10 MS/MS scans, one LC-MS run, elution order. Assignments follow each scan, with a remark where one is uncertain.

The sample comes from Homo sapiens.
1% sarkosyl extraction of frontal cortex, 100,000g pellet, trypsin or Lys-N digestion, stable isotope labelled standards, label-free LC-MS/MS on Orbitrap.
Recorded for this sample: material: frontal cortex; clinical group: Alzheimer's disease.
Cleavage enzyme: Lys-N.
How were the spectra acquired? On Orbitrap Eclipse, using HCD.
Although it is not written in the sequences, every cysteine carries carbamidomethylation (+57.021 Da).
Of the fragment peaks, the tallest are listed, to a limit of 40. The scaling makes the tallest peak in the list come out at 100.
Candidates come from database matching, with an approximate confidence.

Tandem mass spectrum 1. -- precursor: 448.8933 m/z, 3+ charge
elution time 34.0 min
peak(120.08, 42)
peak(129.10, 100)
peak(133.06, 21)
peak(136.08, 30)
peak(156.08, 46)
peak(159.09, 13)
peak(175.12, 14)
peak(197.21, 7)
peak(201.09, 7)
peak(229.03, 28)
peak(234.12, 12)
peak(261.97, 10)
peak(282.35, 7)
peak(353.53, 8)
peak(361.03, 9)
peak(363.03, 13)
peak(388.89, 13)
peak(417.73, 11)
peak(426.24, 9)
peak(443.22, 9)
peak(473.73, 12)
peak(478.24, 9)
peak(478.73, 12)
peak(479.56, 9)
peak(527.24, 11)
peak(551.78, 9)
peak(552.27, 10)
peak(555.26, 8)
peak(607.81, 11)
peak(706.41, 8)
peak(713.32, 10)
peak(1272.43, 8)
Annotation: 156.08: y1, 713.32: y5, 478.24: y8^2, 551.78: y9^2, 443.22: prec-17^3, 120.08: immonium F, 159.09: immonium W
Putative peptide: KNFGGKWEEIH
ID confidence: very likely
Taxon: Homo sapiens

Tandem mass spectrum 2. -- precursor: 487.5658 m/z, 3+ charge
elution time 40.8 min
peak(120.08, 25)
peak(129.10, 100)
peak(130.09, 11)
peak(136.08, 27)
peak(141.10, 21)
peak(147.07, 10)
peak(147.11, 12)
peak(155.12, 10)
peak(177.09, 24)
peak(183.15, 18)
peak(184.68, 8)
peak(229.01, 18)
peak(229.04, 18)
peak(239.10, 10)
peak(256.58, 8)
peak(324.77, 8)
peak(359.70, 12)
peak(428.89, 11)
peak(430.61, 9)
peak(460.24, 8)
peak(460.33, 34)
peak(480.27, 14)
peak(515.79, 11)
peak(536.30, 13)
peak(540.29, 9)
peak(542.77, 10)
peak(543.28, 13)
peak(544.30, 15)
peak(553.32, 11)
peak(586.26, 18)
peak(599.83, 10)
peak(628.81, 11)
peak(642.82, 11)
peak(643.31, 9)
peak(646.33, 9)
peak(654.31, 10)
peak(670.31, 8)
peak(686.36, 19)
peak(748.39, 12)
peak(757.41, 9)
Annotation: -
Putative peptide: no reliable match

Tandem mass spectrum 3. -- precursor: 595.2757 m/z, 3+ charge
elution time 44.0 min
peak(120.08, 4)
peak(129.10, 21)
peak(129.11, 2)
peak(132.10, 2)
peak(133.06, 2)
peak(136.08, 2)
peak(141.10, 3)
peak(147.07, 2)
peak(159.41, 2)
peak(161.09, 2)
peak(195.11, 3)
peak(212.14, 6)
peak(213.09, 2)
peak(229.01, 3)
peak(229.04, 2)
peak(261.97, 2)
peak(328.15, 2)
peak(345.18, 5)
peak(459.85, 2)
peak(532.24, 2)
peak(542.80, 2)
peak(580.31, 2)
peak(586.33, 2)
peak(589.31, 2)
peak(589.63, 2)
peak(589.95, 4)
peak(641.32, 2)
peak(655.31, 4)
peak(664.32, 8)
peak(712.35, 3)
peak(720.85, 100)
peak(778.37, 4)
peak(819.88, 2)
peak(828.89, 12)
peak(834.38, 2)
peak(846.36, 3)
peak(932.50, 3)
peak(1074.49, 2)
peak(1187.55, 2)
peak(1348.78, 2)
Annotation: -
Putative peptide: none found

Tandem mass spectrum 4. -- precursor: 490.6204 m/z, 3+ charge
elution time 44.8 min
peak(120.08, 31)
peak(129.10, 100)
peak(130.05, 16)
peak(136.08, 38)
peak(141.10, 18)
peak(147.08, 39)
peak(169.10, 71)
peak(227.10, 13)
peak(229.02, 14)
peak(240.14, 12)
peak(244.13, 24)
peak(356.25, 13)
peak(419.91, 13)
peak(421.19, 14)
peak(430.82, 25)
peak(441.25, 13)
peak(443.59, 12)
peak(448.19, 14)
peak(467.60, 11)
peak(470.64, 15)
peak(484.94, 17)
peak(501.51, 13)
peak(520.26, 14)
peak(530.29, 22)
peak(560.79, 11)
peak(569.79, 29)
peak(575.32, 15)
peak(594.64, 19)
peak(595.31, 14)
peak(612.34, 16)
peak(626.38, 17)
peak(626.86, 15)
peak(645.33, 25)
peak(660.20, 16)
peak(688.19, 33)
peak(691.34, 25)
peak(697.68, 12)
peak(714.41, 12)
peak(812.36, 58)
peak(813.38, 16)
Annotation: -
Putative peptide: not identified

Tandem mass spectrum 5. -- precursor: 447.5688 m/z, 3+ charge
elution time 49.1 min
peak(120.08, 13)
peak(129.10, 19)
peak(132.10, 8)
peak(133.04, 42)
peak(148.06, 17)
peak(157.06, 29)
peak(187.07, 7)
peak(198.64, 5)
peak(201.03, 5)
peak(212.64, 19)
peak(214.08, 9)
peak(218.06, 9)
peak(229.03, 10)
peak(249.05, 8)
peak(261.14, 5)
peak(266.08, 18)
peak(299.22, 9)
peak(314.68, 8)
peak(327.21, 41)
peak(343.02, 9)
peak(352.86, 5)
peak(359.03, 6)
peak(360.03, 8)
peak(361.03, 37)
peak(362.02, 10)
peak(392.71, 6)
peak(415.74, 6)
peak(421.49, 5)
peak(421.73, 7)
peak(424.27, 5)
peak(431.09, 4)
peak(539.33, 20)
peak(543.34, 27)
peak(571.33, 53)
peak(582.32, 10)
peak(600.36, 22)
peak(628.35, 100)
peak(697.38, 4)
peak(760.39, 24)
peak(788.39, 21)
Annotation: -
Putative peptide: unidentified

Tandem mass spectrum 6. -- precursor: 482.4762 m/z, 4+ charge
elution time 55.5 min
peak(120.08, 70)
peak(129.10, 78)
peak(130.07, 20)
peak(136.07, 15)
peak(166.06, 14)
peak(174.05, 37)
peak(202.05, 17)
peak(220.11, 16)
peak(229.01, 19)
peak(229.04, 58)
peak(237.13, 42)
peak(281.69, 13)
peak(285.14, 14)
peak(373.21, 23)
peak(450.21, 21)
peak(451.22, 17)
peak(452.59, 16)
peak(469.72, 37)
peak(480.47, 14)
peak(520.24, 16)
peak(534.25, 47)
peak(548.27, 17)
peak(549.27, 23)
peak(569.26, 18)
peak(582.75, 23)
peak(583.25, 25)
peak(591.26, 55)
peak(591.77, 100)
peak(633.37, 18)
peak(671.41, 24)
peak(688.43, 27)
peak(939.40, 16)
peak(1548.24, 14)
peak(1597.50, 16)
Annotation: -
Putative peptide: unidentified

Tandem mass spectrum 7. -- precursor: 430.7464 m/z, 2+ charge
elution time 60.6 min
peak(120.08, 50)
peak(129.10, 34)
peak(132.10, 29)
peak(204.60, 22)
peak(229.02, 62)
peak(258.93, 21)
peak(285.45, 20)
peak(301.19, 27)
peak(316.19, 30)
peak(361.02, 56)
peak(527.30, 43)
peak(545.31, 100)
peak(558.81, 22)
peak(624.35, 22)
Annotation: 132.10: y1, 316.19: y3, 301.19: b3, 545.31: b5, 527.30: b5-18, 624.35: b6-18, 120.08: immonium F
Putative peptide: KATPFPSL
ID confidence: likely

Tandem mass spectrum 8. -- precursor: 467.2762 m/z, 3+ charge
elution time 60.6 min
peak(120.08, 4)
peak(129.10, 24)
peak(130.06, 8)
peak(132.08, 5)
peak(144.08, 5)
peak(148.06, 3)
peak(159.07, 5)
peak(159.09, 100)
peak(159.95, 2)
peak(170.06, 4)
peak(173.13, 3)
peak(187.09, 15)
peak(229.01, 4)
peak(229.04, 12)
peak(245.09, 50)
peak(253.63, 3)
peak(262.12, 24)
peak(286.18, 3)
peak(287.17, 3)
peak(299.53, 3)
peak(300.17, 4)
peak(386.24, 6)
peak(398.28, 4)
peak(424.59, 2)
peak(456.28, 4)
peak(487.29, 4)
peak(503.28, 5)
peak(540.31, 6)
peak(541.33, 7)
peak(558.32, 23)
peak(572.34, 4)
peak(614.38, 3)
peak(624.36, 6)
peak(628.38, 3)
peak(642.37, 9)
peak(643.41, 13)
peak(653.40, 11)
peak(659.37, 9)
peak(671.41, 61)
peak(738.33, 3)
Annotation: 148.06: y1, 503.28: y4, 659.37: y6, 541.33: b5, 624.36: b6-18
Putative peptide: KIGLETVGVKINE
ID confidence: likely

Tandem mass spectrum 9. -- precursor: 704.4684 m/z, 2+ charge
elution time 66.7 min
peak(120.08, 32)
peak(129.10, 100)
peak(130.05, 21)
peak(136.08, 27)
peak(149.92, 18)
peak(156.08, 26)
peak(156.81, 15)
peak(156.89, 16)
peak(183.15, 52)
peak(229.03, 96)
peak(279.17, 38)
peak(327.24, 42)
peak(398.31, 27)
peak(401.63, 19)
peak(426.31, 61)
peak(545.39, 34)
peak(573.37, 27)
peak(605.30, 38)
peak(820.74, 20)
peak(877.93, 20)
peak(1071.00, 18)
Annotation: -
Putative peptide: none found

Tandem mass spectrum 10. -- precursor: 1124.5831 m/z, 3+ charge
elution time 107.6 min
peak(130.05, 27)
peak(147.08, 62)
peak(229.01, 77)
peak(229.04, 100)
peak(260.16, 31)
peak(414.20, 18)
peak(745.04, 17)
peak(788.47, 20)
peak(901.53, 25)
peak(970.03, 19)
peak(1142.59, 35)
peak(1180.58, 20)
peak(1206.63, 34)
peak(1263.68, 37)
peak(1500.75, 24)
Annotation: 147.08: y1, 260.16: y2, 901.53: b9, 970.03: b18^2, 1206.63: b22^2, 130.05: y1-17
Putative peptide: KLTGLTSSIPEMILGHLFSQEELSGNSELIQ
ID confidence: toss-up